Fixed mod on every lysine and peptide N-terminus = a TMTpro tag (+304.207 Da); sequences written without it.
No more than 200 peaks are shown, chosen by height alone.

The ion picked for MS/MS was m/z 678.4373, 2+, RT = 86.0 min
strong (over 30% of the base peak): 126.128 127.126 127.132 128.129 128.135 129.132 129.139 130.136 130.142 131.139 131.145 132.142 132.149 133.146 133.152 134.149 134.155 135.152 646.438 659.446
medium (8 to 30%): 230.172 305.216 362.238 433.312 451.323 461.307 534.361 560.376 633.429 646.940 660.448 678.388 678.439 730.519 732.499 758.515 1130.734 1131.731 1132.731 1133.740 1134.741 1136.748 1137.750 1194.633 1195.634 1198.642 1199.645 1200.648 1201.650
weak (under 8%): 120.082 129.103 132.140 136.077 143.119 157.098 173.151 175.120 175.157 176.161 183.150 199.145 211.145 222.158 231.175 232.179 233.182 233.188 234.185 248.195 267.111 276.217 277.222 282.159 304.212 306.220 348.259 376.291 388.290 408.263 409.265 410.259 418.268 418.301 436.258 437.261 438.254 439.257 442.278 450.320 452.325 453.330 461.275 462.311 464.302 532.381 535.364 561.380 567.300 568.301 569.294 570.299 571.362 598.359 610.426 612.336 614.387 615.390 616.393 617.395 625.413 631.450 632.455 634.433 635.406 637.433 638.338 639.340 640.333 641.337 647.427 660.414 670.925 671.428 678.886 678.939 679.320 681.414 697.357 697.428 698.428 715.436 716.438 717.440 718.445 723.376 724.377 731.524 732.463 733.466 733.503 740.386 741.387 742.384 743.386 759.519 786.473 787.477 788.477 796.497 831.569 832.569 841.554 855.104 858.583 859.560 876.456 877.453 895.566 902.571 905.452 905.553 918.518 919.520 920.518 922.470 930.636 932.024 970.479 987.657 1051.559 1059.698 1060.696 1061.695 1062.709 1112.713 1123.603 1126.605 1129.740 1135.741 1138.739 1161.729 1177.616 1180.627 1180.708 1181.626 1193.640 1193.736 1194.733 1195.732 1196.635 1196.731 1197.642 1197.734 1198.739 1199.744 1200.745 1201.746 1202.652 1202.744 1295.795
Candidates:
- GVVVVM[Oxidation]K, probability 0.99
PTMs: oxidation on M6 | Molecular formula: C49[13C]14H112N10[15N]4O15S | Theoretical neutral mass: 1354.8503 Da | Error: +7.2 ppm | Share of listed intensity explained: 79% | Cleavages seen: 6 of 6 | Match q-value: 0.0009
Matched peaks: y1 451.323; y2 598.359; y3 697.428; y4 796.497; y5 895.566; b1 362.238; b2 461.307; b3 560.376; b4 659.446; b5 758.515; b6 905.553; y2-CH4SO 534.361; y3-CH4SO 633.429; y4-CH4SO 732.499; y5-CH4SO 831.569; y6-CH4SO 930.636; b6-CH4SO 841.554; a2 433.312; a3 532.381; a4 631.450; a5 730.519; precursor-CH4SO++ 646.438; precursor++ 678.439; intact tag 305.216; tag reporter 126.128; tag reporter 127.126; tag reporter 127.132; tag reporter 128.129; tag reporter 128.135; tag reporter 129.132; tag reporter 129.139; tag reporter 130.136; tag reporter 130.142; tag reporter 131.139; tag reporter 131.145; tag reporter 132.140; tag reporter 132.142; tag reporter 132.149; tag reporter 133.146; tag reporter 133.152; tag reporter 134.149; tag reporter 134.155; tag reporter 135.152; intact tag iso1 306.220; y1 iso1 452.325; y1 iso2 453.330; b2 iso1 462.311; y2-CH4SO iso1 535.364; b3 iso1 561.380; a4 iso1 632.455; y3-CH4SO iso1 634.433; precursor-CH4SO++ iso1 646.940; b4 iso1 660.448; precursor++ iso1 678.939; y3 iso1 698.428; a5 iso1 731.524; y4-CH4SO iso1 733.503; b5 iso1 759.519; y5-CH4SO iso1 832.569

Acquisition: organism=Mus musculus. Sample details: run type: fraction series; material: hippocampus; fraction: 20. Digested with trypsin. Tandem mass spectra were obtained on Orbitrap Exploris 480 by means of HCD fragmentation.